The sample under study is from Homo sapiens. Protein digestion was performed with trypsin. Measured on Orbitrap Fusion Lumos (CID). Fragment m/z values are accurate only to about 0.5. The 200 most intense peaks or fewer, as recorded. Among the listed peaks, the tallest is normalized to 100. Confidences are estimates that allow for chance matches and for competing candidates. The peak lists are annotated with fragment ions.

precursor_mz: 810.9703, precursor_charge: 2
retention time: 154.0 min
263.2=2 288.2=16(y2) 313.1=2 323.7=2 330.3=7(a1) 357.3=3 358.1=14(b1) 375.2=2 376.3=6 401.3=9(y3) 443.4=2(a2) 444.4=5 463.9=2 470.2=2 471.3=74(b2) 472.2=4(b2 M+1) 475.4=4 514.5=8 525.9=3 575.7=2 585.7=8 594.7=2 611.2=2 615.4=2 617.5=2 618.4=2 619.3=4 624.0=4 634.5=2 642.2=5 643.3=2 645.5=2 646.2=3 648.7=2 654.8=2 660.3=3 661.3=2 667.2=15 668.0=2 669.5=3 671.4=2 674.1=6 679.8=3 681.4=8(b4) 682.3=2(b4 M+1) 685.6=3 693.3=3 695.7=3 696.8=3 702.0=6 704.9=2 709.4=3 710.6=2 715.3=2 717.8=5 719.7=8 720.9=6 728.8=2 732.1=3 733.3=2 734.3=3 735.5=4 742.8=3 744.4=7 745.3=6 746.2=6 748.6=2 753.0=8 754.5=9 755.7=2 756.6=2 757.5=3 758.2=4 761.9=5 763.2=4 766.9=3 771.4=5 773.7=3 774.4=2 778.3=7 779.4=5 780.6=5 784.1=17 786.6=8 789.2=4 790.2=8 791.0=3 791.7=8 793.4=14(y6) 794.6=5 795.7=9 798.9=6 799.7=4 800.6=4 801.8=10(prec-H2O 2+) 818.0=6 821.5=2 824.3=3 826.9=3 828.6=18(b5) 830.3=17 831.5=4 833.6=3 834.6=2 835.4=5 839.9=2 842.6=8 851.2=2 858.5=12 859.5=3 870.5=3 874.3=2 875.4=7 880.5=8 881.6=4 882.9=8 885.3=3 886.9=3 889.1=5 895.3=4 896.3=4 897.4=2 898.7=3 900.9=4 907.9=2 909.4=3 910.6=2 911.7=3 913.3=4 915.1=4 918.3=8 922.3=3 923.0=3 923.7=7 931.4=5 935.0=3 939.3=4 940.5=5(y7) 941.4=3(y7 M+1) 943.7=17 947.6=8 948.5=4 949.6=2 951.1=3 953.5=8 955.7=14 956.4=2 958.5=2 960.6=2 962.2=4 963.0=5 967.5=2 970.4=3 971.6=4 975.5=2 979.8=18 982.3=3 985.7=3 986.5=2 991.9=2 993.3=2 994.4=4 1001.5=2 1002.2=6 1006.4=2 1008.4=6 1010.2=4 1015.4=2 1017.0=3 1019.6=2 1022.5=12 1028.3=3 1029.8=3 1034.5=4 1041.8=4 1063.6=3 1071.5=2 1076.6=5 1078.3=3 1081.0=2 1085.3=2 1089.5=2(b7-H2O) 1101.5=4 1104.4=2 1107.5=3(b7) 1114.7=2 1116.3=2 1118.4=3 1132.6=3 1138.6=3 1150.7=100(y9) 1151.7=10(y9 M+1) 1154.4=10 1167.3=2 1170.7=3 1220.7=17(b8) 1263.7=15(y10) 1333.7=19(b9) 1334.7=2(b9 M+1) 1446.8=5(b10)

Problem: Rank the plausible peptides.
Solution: (tmt)-QLPIFC(triox)QLILR
ID confidence: 90%